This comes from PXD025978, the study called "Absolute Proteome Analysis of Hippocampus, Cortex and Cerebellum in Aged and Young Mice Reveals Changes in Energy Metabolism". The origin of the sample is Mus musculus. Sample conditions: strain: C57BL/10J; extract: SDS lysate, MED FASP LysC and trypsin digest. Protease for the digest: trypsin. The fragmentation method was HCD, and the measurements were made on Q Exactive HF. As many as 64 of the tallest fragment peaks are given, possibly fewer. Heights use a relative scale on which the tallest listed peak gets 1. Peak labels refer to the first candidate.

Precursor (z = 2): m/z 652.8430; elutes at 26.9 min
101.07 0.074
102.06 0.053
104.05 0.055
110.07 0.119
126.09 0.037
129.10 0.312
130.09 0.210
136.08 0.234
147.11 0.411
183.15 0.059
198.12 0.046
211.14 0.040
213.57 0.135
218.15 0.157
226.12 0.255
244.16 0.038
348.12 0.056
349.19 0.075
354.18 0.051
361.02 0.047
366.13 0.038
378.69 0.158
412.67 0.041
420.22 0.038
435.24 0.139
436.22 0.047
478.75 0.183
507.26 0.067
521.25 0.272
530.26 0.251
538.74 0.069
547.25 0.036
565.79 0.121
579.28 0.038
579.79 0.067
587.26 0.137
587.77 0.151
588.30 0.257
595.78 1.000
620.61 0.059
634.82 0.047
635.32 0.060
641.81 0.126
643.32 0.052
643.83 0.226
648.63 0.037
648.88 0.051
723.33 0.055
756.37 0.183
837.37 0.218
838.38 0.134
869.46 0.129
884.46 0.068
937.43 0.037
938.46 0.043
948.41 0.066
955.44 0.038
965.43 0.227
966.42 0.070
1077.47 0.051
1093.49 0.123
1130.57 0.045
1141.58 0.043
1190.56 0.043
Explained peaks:
| m/z | ion |
|---|---|
| 147.11 | y1 +K |
| 349.19 | y3 +CV |
| 436.22 | y4 +S |
| 884.46 | y8 |
| 756.37 | b6 |
| 378.69 | b6++ |
| 869.46 | b7 +L |
| 435.24 | b7++ |
| 478.75 | b8++ +S |
| 530.26 | b9++ +C |
| 579.79 | b10++ +V |
| 129.10 | y1-H2O |
| 130.09 | y1-NH3 |
| 521.25 | b9-H2O++ |
| 643.83 | prec-H2O++ |
| 110.07 | immonium H |
| 136.08 | immonium Y |
Best hit: YTRPTHLSCVK (confidence 98%)
Modifications: none; Error: +0.6 ppm; Matched intensity: 40%; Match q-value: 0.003; Source protein: Microtubule-associated protein 2 (Map2, P20357); Protein's organism: Mus musculus; Precursor neutral mass: 1303.671 Da